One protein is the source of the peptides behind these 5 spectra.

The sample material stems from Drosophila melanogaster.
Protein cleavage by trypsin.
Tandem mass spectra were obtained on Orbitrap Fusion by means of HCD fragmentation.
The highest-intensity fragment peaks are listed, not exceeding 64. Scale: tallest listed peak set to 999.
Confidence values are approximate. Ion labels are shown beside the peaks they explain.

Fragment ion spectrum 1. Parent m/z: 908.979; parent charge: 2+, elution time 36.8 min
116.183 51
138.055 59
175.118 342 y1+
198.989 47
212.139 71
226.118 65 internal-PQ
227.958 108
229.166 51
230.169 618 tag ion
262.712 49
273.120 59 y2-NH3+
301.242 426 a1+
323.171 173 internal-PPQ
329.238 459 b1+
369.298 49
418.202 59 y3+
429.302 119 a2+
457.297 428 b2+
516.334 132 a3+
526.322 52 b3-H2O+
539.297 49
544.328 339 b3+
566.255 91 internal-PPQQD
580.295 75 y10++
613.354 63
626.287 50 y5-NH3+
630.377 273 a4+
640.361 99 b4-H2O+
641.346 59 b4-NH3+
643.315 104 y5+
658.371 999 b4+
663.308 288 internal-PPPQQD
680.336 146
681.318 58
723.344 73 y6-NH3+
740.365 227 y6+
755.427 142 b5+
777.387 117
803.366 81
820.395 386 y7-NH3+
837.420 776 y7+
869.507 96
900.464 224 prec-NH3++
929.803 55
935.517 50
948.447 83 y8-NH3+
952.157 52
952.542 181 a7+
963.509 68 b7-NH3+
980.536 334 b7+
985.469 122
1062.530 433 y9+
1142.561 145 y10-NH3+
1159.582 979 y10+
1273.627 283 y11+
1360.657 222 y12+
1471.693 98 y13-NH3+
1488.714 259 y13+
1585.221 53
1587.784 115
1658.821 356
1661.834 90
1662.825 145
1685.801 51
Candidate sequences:
1) [+229.1629]-VQSNPPQPPPQQDR (confidence 99%)

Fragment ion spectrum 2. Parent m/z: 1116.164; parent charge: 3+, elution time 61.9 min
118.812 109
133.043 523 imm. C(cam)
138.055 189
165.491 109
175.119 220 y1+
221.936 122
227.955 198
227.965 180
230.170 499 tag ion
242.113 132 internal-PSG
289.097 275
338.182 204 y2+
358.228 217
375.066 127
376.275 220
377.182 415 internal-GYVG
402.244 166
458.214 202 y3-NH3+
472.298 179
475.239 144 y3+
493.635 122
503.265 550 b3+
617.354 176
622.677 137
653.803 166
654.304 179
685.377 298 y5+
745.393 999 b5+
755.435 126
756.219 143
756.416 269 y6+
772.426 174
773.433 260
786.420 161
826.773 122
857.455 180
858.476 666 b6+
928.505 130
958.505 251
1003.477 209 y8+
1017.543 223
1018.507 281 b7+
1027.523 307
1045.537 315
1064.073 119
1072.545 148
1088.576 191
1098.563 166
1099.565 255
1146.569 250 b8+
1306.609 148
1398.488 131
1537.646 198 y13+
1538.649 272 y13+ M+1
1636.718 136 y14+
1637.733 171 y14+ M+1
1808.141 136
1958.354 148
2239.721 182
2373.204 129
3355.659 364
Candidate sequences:
1) [+229.1629]-ASDIELC[+57.0215]QC[+57.0215]PSGYVGTSC[+57.0215]ESC[+57.0215]APLHYR (confidence 99%)

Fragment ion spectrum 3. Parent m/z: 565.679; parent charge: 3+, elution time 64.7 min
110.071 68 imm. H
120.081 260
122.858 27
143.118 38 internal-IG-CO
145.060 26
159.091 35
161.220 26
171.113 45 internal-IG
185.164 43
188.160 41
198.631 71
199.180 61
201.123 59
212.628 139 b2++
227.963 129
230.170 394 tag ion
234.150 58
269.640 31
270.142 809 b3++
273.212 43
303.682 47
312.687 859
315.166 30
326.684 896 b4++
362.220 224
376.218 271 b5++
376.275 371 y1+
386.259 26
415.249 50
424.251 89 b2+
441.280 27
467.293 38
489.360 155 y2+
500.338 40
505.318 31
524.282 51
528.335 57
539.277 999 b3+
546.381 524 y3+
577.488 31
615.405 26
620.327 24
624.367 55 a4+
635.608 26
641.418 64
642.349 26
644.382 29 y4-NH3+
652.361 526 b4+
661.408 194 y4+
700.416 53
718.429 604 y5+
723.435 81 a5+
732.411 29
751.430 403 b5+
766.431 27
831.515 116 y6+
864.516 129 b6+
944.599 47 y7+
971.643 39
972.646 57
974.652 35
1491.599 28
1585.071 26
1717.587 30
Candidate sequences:
1) [+229.1629]-GHDIVLIGN[+0.9840]GLK[+229.1629] (confidence 99%)

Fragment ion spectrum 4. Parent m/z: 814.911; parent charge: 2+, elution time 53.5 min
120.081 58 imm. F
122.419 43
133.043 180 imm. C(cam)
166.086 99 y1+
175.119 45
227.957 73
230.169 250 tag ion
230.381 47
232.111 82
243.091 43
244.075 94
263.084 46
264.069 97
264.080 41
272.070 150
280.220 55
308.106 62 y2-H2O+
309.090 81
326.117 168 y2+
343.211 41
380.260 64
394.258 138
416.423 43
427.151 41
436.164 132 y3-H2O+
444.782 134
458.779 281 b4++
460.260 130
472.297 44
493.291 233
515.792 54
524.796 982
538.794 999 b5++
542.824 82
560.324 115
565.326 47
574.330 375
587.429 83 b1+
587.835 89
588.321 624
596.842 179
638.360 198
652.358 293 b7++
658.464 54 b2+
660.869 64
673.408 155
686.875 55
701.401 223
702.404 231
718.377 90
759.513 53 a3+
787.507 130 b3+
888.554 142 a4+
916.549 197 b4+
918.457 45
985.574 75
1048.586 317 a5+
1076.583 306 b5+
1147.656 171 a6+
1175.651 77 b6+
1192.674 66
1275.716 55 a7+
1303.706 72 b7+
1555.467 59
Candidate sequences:
1) [+229.1629]-K[+229.1629]AEEC[+57.0215]VQC[+57.0215]F (confidence 99%)

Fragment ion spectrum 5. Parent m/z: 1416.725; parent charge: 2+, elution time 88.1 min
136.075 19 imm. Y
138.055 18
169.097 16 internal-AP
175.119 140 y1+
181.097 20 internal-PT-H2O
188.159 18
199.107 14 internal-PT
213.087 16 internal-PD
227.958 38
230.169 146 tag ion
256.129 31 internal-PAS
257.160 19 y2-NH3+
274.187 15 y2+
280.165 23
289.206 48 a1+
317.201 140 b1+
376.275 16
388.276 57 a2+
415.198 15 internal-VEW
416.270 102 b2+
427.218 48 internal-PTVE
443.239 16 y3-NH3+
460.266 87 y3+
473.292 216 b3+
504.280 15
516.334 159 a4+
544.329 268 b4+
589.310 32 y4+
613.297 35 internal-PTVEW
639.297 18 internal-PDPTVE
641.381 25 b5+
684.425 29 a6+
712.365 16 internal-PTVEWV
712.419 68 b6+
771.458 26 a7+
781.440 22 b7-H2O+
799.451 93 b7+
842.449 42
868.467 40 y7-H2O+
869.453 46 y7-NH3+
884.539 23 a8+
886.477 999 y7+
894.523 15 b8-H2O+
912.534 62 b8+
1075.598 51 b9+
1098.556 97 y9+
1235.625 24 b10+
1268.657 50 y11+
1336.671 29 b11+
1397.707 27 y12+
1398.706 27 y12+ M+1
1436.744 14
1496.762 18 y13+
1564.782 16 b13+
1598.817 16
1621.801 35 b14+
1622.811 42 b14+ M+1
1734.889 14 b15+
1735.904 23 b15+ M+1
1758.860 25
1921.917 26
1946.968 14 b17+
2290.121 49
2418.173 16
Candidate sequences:
1) [+229.1629]-SVGAPASLYC[+57.0215]TVEGIPDPTVEWVR (confidence 99%)

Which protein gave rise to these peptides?
Terribly reduced optic lobes, isoform BD (trol, A0ACD4DAU3).